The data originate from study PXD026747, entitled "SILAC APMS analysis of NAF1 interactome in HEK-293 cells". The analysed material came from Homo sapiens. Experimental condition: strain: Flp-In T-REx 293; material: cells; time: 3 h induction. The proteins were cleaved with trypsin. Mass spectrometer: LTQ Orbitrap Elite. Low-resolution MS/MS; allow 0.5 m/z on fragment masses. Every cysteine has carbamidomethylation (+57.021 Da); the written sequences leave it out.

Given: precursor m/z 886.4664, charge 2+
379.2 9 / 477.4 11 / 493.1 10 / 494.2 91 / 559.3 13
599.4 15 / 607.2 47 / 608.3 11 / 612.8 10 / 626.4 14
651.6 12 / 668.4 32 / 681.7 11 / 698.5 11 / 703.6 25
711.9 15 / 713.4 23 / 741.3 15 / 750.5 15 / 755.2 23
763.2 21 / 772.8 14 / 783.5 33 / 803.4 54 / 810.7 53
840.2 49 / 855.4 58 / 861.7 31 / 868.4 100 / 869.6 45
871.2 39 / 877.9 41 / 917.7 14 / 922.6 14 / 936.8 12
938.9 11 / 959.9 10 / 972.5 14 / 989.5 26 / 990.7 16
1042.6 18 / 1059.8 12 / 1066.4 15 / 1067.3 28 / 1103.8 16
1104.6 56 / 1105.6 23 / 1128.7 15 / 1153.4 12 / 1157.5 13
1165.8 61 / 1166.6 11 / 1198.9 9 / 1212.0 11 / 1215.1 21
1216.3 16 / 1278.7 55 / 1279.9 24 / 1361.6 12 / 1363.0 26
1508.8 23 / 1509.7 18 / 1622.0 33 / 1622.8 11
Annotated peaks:
- 379.2: b3
- 477.4: b4-NH3
- 494.2: b4
- 607.2: b5
- 608.3: b5 isotope
- 668.4: y5
- 755.2: y12^2 or b12^2
- 783.5: y6
- 803.4: b7
- 877.9: precursor-H2O^2
- 972.5: b8-NH3
- 989.5: b8
- 990.7: b8 isotope
- 1104.6: b9
- 1105.6: b9 isotope
- 1165.8: y9
- 1166.6: y9 isotope
- 1278.7: y10
- 1279.9: y10 isotope
- 1361.6: b11
- 1508.8: y12 or b12
- 1622.0: b13
- 1622.8: b13 isotope
Sequences that fit:
  R[Label:13C(6)]TDDIPVWDQEFLK[Label:2H(4)] - 99%
Formula: C74[13C]6H116[2H]4N20O25 | Matched intensity: 45% | Bonds covered: 8 of 13 | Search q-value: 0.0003 | Taxon: Homo sapiens | Observed mass: 1770.918 Da | Order not shown by the fragments: R1-D3, P6-V7, Q10-E11, F12-L13